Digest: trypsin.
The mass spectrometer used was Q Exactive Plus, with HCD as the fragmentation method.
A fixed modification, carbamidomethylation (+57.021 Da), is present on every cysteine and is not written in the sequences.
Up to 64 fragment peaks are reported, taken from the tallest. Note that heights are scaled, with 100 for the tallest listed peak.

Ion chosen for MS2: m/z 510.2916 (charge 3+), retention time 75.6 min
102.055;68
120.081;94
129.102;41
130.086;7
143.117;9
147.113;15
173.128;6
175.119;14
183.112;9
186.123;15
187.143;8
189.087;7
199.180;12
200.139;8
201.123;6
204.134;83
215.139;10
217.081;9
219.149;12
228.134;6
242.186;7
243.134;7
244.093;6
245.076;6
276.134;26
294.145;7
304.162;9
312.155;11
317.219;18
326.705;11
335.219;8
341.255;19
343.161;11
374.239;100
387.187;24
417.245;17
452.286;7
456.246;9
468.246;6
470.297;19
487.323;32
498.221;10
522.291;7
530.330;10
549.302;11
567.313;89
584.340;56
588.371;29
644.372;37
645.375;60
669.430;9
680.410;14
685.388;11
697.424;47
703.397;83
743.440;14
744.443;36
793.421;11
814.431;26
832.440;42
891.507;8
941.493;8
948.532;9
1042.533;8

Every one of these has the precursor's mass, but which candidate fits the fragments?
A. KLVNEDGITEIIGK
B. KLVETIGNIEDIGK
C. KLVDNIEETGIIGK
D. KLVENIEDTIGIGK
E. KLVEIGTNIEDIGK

D, KLVENIEDTIGIGK. Looking at matched b and y ions, we get 6 for A, 6 for B, 9 for C, 15 for D and 6 for E.

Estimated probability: 99%
Fragment ions: 102.06 = Imm-E | 129.10 = y1-H2O | 130.09 = y1-NH3 | 147.11 = y1 | 186.12 = y2-H2O | 187.14 = int. TI-CO | 189.09 = int. DT-CO | 200.14 = int. NI-CO | 204.13 = y2 | 215.14 = int. TI | 217.08 = int. DT | 228.13 = int. NI | 242.19 = b2 | 243.13 = int. IE | 244.09 = int. EN | 245.08 = int. ED | 317.22 = y3 | 341.26 = b3 | 343.16 = int. VEN | 374.24 = y4 | 387.19 = int. DTIG | 452.29 = b4-H2O | 456.25 = int. LVEN | 470.30 = b4 | 487.32 = y5 | 567.31 = b5-NH3 | 584.34 = b5 | 588.37 = y6 | 669.43 = a6 | 685.39 = y7-H2O | 697.42 = b6 | 703.40 = y7 | 814.43 = y8-H2O | 832.44 = y8 | 941.49 = b8 | 1042.53 = b9
Apparently also in the isolation window: AGFVNLIER [z=2] - 175.12 = y1 | 276.13 = b3 | 304.16 = y2 | 417.25 = y3 | 530.33 = y4 | 644.37 = y5 | 743.44 = y6